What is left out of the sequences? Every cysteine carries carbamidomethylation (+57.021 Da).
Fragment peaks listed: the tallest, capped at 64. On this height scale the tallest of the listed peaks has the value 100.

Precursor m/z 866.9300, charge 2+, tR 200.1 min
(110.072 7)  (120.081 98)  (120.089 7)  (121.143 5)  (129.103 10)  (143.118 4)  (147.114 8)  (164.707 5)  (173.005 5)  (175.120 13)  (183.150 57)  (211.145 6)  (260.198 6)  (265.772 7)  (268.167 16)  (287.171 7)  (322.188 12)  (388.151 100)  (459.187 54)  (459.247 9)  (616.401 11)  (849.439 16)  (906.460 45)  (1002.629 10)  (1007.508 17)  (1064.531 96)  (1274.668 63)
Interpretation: (pyro)-QEFAPLGTGGGLYHFR
Estimated probability: 99%
Mods: cyclisation to pyroglutamate on the N-terminus
Chemical formula: C81H113N21O22
Calculated monoisotopic mass: 1731.8369 Da
Bonds covered: 9 of 15
Protein: Mannose-1-phosphate guanylyltransferase regulatory subunit alpha (GMPPA, Q96IJ6)
Position in protein: 84-99
Taxon: Homo sapiens
Order taken from the database: Q1-F3, P5-L6, G10-Y13
Explained peaks: 388.151 (b3) | 120.081 (imm(F)) | 1064.531 (y10) | 1274.668 (y12) | 183.150 (internal PL-CO) | 459.187 (b4) | 906.460 (y8) | 1007.508 (y9) | 849.439 (y7) | 268.167 (internal PLG) | 175.120 (y1) | 322.188 (y2) | 459.247 (y3) | 110.072 (imm(H)) | 211.145 (internal PL)

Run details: Sample origin: Homo sapiens. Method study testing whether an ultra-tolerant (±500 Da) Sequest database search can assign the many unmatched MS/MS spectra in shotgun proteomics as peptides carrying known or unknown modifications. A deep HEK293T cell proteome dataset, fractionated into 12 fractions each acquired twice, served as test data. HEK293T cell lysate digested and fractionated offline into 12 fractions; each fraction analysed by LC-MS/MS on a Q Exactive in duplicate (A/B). Experimental condition: strain: HEK293T; material: cells; method: Q Exactive, data-dependent MS/MS. How were the ions fragmented? By HCD.